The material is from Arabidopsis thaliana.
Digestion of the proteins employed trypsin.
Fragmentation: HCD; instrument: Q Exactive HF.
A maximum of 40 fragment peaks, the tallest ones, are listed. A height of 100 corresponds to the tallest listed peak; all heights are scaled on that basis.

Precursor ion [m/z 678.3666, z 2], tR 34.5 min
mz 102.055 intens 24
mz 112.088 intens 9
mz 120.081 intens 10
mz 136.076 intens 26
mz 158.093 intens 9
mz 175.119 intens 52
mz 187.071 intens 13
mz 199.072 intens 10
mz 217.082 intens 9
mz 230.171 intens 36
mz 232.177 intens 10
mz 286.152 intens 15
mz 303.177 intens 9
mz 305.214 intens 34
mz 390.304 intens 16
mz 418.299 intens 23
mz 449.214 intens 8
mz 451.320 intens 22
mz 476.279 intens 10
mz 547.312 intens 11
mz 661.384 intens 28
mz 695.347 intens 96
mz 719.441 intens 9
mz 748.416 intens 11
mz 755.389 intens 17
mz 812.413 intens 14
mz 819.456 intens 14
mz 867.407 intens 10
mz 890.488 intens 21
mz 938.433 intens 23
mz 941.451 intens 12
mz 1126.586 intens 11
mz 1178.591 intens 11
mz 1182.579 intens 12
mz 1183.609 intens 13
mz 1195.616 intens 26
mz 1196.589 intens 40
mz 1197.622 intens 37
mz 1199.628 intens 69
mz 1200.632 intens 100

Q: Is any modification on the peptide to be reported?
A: Yes, a TMTpro tag on the N-terminus.

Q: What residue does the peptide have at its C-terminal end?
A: Arginine, R.

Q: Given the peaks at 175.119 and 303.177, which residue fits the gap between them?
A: The separation is 128.058, consistent with glutamine (Q) at residue mass 128.059.

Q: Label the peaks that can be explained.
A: y1 +R at 175.119 | y2 +Q at 303.177 | y6 at 695.347 | y9 +AGD at 938.433 | b1 +(+304.21)-L at 418.299 | b4 +AGD at 661.384 | b5 +S at 748.416 | b6 +A at 819.456 | b7 +A at 890.488 | y1-NH3 at 158.093 | y2-NH3 at 286.152 | y3-NH3 at 449.214 | a1 at 390.304 | R-NH3 immonium at 112.088 | Y immonium at 136.076 | whole tag at 305.214

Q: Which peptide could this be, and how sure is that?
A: (+304.21)-LAGDSAAYQR
Assignment confidence: 0.99
Lower-ranked matches: none

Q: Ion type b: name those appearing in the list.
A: b1, b4, b5, b6 and b7.

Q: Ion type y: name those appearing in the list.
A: y1, y2, y6 and y9.